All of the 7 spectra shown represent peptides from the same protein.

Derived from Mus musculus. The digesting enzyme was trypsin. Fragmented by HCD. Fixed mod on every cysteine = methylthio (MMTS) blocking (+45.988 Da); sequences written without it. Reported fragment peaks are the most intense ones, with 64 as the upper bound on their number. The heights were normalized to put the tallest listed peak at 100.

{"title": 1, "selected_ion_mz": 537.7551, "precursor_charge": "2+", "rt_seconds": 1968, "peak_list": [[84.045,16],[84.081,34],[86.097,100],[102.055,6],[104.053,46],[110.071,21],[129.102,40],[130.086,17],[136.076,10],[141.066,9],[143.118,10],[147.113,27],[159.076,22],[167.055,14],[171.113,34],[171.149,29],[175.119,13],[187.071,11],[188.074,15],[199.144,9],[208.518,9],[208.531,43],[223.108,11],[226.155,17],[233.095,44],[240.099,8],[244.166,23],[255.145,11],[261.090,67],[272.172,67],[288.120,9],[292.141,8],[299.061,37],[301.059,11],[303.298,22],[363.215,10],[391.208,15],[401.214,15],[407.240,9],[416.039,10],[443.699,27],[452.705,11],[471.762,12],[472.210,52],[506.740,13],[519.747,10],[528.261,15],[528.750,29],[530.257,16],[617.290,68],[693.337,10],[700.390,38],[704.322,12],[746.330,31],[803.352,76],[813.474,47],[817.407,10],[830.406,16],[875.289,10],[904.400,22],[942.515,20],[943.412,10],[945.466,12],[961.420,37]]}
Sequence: LGTGESEEPR
Estimated confidence: high, 99%
Ion assignments:
mz,ion
84.045,imm E-H2O
86.097,imm L/I
102.055,imm E
141.066,internal GT-H2O
143.118,a2+
159.076,internal GT
171.113,b2+
175.119,y1+
187.071,internal GE
244.166,a3+
255.145,y2-NH3+
272.172,y2+
288.120,internal TGE
401.214,y3+
443.699,y8-H2O++
452.705,y8++
472.210,y9-H2O++
528.750,prec-H2O++
530.257,y4+
617.290,y5+
746.330,y6+
904.400,y8+
943.412,y9-H2O+
961.420,y9+
Likely interfering peptide: MEIYRPHK, 2+, precursor 537.28. Ions: y1+ 147.113, b2+ 261.090, b5+ 693.337, y5+ 700.390, y6+ 813.474, y7+ 942.515

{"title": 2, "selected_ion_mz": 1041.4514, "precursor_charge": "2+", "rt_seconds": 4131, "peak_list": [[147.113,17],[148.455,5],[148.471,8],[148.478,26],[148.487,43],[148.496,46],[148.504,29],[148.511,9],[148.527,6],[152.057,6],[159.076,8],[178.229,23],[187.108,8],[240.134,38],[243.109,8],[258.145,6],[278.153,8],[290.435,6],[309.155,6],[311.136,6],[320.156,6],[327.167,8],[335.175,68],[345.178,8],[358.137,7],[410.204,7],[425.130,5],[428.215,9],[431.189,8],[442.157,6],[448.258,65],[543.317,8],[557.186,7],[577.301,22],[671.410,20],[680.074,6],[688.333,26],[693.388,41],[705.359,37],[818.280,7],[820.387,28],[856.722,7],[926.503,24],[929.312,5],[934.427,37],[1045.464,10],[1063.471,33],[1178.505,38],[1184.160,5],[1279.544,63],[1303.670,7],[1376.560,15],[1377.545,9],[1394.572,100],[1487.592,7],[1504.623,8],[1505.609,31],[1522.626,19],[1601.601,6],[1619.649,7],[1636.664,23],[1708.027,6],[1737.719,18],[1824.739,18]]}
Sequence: ASVSTNQDTDENDQELGMK
Estimated confidence: high, 99%
Ion assignments:
mz,ion
147.113,y1+
159.076,b2+
187.108,internal SV
240.134,b3-H2O+
243.109,internal NQ
258.145,b3+
278.153,y2+
327.167,b4-H2O+
335.175,y3+
345.178,b4+
358.137,internal NQD
428.215,b5-H2O+
431.189,internal STNQ
448.258,y4+
577.301,y5+
688.333,b7+
705.359,y6+
820.387,y7+
934.427,y8+
1045.464,y9-H2O+
1063.471,y9+
1178.505,y10+
1279.544,y11+
1376.560,y12-H2O+
1377.545,b13+
1394.572,y12+
1487.592,b14-H2O+
1504.623,y13-H2O+
1505.609,b14+
1522.626,y13+
1619.649,y14-NH3+
1636.664,y14+
1737.719,y15+
1824.739,y16+

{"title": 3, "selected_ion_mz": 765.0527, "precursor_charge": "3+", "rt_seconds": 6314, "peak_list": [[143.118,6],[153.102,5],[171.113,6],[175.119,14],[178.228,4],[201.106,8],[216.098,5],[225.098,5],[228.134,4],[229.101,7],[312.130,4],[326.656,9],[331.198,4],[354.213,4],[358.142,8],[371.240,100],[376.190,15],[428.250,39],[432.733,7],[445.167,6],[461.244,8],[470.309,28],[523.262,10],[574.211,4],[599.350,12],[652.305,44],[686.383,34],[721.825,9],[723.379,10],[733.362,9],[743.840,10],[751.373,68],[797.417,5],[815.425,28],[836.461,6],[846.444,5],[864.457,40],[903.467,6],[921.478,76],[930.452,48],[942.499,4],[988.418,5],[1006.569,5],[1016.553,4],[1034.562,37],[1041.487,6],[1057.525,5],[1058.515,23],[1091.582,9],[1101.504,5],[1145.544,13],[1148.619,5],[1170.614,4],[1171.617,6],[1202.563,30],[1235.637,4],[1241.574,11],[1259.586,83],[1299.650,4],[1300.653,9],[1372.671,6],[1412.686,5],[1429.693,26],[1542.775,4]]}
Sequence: HSLGQEVIGIGGSQDESEVPVR
Estimated confidence: high, 99%
Ion assignments:
mz,ion
143.118,internal LG-CO
171.113,internal LG
175.119,y1+
216.098,internal SQ
225.098,b2+
228.134,internal GIG
326.656,b6++
354.213,y3-NH3+
371.240,y3+
376.190,b7++
432.733,b8++
461.244,b9++
470.309,y4+
523.262,b5+
599.350,y5+
652.305,b6+
686.383,y6+
723.379,a7+
733.362,b7-H2O+
751.373,b7+
797.417,y7-H2O+
815.425,y7+
836.461,a8+
846.444,b8-H2O+
864.457,b8+
903.467,b9-H2O+
921.478,b9+
930.452,y8+
1006.569,a10+
1016.553,b10-H2O+
1034.562,b10+
1041.487,y9-NH3+
1058.515,y9+
1091.582,b11+
1145.544,y10+
1202.563,y11+
1235.637,b13+
1241.574,y12-H2O+
1259.586,y12+
1372.671,y13+
1429.693,y14+
1542.775,y15+

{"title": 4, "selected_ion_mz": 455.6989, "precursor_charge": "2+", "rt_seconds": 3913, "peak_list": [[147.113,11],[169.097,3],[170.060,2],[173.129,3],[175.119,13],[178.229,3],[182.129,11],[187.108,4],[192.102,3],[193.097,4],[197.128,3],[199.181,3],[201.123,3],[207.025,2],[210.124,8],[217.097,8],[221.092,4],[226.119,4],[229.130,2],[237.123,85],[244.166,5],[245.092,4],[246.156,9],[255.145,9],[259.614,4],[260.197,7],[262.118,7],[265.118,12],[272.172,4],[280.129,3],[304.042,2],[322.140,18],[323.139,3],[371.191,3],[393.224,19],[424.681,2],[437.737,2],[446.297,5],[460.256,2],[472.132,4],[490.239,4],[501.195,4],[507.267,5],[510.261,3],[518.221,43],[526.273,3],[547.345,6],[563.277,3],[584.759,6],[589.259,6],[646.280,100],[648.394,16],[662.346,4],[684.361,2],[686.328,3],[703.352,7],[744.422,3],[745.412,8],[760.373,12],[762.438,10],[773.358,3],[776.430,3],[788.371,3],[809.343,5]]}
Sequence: TYGAPCPR
Estimated confidence: high, 99%
Ion assignments:
mz,ion
169.097,internal AP
175.119,y1+
193.097,internal YG-CO
221.092,internal YG
226.119,internal GAP
237.123,a2+
255.145,y2-NH3+
259.614,y4++
265.118,b2+
272.172,y2+
322.140,b3+
501.195,y4-NH3+
518.221,y4+
589.259,y5+
646.280,y6+
809.343,y7+

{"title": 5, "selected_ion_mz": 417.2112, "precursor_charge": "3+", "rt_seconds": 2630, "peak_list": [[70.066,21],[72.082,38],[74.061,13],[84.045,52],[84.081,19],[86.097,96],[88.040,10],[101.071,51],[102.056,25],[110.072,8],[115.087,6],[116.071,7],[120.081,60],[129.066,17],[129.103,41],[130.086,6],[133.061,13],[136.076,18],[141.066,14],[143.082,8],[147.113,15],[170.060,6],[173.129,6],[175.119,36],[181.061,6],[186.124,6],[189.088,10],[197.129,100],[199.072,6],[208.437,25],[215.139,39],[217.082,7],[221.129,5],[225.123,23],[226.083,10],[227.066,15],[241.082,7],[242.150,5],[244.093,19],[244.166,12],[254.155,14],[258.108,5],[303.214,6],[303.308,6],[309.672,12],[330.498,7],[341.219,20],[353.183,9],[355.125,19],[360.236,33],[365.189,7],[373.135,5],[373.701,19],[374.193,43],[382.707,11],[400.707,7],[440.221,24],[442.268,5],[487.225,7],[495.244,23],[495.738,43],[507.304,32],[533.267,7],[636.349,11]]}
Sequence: ELQDQEFGKR
Estimated confidence: high, 99%
Ion assignments:
mz,ion
84.045,imm E-H2O
84.081,imm K-NH3
86.097,imm L/I
88.040,imm D
101.071,imm Q
102.056,a1+
120.081,imm F
175.119,y1+
186.124,internal GK
215.139,a2+
225.123,b2-H2O+
242.150,internal LQ
244.093,internal QD
254.155,y4++
258.108,internal QE
303.214,y2+
309.672,y5-H2O++
353.183,b3-H2O+
355.125,internal DQE-H2O
360.236,y3+
373.135,internal DQE
373.701,y6-H2O++
374.193,y6-NH3++
382.707,y6++
440.221,y7++
495.244,y8-H2O++
495.738,y8-NH3++
507.304,y4+
636.349,y5+

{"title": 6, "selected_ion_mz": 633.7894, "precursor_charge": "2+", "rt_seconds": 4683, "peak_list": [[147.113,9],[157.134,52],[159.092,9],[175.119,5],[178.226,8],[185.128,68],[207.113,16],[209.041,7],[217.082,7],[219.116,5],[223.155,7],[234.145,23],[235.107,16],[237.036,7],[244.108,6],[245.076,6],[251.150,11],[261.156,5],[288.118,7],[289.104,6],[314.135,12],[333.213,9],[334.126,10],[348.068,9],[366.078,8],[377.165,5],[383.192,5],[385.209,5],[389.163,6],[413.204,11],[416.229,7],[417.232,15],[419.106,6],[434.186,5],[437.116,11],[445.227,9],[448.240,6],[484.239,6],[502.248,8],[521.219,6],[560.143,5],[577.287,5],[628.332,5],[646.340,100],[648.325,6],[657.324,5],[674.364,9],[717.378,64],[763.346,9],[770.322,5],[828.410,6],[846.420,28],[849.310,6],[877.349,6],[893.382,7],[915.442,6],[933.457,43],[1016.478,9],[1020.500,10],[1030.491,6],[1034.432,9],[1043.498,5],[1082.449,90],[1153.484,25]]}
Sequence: LACSEAPTDVSK
Estimated confidence: high, 99%
Ion assignments:
mz,ion
147.113,y1+
157.134,a2+
185.128,b2+
209.041,internal CS-CO
217.082,internal SE
234.145,y2+
237.036,internal CS
288.118,internal SEA
314.135,internal PTD
333.213,y3+
334.126,b3+
348.068,internal CSE-H2O
366.078,internal CSE
413.204,internal PTDV
437.116,internal ACSE
448.240,y4+
628.332,y6-H2O+
646.340,y6+
717.378,y7+
828.410,y8-H2O+
846.420,y8+
915.442,y9-H2O+
933.457,y9+
1082.449,y10+
1153.484,y11+

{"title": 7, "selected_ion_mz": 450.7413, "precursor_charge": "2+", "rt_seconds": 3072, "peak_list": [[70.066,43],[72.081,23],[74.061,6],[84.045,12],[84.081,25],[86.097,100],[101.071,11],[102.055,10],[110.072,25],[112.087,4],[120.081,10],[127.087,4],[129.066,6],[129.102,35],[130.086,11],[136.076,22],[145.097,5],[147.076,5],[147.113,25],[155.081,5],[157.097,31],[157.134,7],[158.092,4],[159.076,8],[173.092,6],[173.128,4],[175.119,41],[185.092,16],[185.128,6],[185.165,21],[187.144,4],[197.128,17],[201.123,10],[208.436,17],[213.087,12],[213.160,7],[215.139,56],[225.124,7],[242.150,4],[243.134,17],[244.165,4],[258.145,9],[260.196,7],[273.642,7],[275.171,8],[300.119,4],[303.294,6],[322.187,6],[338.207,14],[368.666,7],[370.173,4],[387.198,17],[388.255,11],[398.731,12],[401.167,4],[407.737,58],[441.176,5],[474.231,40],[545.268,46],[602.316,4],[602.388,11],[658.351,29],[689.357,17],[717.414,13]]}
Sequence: EILASPDR
Estimated confidence: high, 99%
Ion assignments:
mz,ion
70.066,imm P
84.045,imm E-H2O
86.097,imm L/I
102.055,a1+
112.087,imm R-NH3
157.134,internal LA-CO
158.092,y1-NH3+
159.076,internal AS
175.119,y1+
185.128,internal LA
213.087,internal PD
215.139,a2+
225.124,b2-H2O+
243.134,b2+
338.207,b3-H2O+
370.173,y3-NH3+
387.198,y3+
474.231,y4+
545.268,y5+
658.351,y6+
Likely interfering peptide: SPDTILQK, 2+, precursor 451.25. Ions: y1+ 147.113, b2+ 185.092, y2+ 275.171, b3+ 300.119, y3+ 388.255, b4+ 401.167, y5+ 602.388, y6+ 717.414

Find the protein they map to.
182 kDa tankyrase-1-binding protein (Tnks1bp1, P58871).